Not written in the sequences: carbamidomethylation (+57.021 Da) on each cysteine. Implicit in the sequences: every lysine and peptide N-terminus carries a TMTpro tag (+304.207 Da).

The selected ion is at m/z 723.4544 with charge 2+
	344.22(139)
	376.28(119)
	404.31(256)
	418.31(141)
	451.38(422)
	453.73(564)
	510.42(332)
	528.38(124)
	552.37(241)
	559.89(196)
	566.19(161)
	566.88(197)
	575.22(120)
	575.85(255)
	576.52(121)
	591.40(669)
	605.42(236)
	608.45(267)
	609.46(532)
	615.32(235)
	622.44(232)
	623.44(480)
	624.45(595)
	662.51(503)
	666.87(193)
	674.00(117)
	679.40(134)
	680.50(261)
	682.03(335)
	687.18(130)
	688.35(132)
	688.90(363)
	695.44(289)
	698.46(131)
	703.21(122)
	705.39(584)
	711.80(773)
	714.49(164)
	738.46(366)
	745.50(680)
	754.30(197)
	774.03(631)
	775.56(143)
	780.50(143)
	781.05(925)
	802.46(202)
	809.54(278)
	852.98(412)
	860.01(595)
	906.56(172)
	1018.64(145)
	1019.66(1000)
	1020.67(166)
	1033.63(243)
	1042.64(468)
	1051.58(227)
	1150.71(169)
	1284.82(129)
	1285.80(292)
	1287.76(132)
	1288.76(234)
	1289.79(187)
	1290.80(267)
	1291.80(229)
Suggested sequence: VGALLTAVLER
Match confidence: 0.45
Alternatives: VGNRATVLRR, probability 0.10; anything else, probability 0.45
More than one sequence is compatible with the scan.
Measured neutral mass: 1444.894 Da
What each peak is (top candidate):
	344.22(139) unassigned
	376.28(119) a1
	404.31(256) b1
	418.31(141) unassigned
	451.38(422) unassigned
	453.73(564) unassigned
	510.42(332) unassigned
	528.38(124) unassigned
	552.37(241) unassigned
	559.89(196) unassigned
	566.19(161) unassigned
	566.88(197) unassigned
	575.22(120) unassigned
	575.85(255) unassigned
	576.52(121) unassigned
	591.40(669) unassigned
	605.42(236) unassigned
	608.45(267) unassigned
	609.46(532) unassigned
	615.32(235) unassigned
	622.44(232) unassigned
	623.44(480) unassigned
	624.45(595) unassigned
	662.51(503) unassigned
	666.87(193) unassigned
	674.00(117) unassigned
	679.40(134) unassigned
	680.50(261) unassigned
	682.03(335) unassigned
	687.18(130) unassigned
	688.35(132) y6
	688.90(363) unassigned
	695.44(289) unassigned
	698.46(131) unassigned
	703.21(122) unassigned
	705.39(584) unassigned
	711.80(773) unassigned
	714.49(164) precursor-H2O^2
	738.46(366) unassigned
	745.50(680) unassigned
	754.30(197) unassigned
	774.03(631) unassigned
	775.56(143) unassigned
	780.50(143) unassigned
	781.05(925) unassigned
	802.46(202) unassigned
	809.54(278) unassigned
	852.98(412) unassigned
	860.01(595) unassigned
	906.56(172) unassigned
	1018.64(145) unassigned
	1019.66(1000) unassigned
	1020.67(166) unassigned
	1033.63(243) unassigned
	1042.64(468) y10
	1051.58(227) unassigned
	1150.71(169) unassigned
	1284.82(129) unassigned
	1285.80(292) unassigned
	1287.76(132) unassigned
	1288.76(234) unassigned
	1289.79(187) unassigned
	1290.80(267) unassigned
	1291.80(229) unassigned

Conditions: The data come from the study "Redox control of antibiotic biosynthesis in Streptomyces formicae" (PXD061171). Sample: Streptomyces formicae. Conditions of this sample: material: whole-cell biomass; medium: SFM agar; time: 5 days growth. The digestion used trypsin. The peptide ions were fragmented by CID; the mass spectrometer was Orbitrap Eclipse. Fragment m/z values are accurate only to about 0.5.